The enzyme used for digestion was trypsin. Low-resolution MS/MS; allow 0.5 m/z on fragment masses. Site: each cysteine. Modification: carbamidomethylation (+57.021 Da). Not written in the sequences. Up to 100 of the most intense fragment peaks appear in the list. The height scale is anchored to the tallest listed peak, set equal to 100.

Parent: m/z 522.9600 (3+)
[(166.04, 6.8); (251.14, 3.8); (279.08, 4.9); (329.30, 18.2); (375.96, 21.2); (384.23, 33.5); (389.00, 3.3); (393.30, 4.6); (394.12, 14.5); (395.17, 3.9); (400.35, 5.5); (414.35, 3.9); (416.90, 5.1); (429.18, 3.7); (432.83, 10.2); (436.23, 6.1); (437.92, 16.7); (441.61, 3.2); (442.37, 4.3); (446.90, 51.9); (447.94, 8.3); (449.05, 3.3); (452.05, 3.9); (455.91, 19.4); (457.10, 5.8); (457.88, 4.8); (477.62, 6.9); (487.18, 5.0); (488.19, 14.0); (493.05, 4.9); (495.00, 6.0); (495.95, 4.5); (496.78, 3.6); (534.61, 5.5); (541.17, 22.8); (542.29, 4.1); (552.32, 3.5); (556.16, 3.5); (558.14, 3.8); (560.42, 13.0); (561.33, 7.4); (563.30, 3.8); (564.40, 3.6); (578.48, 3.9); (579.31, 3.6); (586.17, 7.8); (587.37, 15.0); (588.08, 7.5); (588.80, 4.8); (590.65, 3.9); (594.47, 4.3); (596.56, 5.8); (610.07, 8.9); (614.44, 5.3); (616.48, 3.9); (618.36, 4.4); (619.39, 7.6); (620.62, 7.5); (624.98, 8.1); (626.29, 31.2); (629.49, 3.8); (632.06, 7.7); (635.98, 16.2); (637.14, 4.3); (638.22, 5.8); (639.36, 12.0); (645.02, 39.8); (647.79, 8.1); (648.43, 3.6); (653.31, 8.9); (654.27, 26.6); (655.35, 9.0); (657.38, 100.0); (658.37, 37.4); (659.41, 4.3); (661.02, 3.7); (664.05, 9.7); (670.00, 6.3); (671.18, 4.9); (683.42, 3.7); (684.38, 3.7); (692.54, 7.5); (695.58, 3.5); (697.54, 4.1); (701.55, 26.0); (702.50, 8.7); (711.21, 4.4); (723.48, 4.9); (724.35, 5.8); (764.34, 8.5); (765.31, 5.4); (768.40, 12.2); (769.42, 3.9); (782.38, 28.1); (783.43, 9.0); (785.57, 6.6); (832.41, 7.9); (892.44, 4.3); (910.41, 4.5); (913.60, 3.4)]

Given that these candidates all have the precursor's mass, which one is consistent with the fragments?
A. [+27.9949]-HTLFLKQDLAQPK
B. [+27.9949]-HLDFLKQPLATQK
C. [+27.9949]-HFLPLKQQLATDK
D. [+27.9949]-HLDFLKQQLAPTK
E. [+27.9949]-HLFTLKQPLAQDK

Option B, [+27.9949]-HLDFLKQPLATQK.

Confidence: very likely, 85%
Labelled peaks: {"560.42": "y5", "657.38": "y6", "329.30": "y6^2", "645.02": "y11^2", "701.55": "y12^2", "166.04": "b1", "279.08": "b2", "394.12": "b3", "541.17": "b4", "654.27": "b5", "782.38": "b6", "910.41": "b7", "455.91": "b7^2", "429.18": "y4-H2O", "639.36": "y6-H2O", "768.40": "y7-NH3", "384.23": "y7-H2O^2", "635.98": "y11-H2O^2", "764.34": "b6-H2O", "446.90": "b7-H2O^2", "251.14": "a2", "626.29": "a5", "587.37": "y10^2 or b10-H2O^2", "395.17": "b3 isotope", "655.35": "b5 isotope", "658.37": "y6 isotope", "769.42": "y7-NH3 isotope", "783.43": "b6 isotope"}